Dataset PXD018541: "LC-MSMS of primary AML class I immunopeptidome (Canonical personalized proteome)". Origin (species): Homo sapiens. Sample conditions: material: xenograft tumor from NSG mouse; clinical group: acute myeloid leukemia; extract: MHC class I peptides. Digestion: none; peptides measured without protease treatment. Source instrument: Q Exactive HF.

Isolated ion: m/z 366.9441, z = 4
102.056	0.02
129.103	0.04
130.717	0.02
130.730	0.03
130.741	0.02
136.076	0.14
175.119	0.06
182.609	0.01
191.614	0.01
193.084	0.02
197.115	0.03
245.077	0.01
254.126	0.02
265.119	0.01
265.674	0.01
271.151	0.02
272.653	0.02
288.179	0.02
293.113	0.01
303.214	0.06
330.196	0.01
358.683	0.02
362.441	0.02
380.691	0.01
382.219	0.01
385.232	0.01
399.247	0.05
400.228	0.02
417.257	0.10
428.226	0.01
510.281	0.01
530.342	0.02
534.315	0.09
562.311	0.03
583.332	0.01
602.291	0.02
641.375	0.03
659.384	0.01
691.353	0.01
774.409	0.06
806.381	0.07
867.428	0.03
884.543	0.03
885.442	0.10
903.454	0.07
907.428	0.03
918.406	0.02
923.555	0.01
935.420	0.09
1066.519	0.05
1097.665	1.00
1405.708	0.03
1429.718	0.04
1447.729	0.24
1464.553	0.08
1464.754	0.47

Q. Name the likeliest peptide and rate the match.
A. RNKYEDEINKR
ID confidence: 99%

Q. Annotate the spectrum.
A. parent (1464.754) | imm(Y) (136.076) | y(7)-H2O (885.442) | y(3) (417.257) | b(7) (935.420) | a(4) (534.315) | b(6) (806.381) | y(7) (903.454) | y(6) (774.409) | y(1) (175.119) | y(2) (303.214) | y(8) (1066.519) | b(3) (399.247) | y(5)-H2O (641.375) | b(4) (562.311) | a(7) (907.428) | y(4) (530.342) | b(2) (271.151) | parent-H2O++++ (362.441) | y(3)-NH3 (400.228) | imm(E) (102.056) | b(2)-NH3 (254.126) | b(4)-H2O++ (272.653) | y(4)++ (265.674) | b(3)-NH3 (382.219) | b(3)-NH3++ (191.614) | y(5)++ (330.196) | y(5) (659.384) | b(5) (691.353)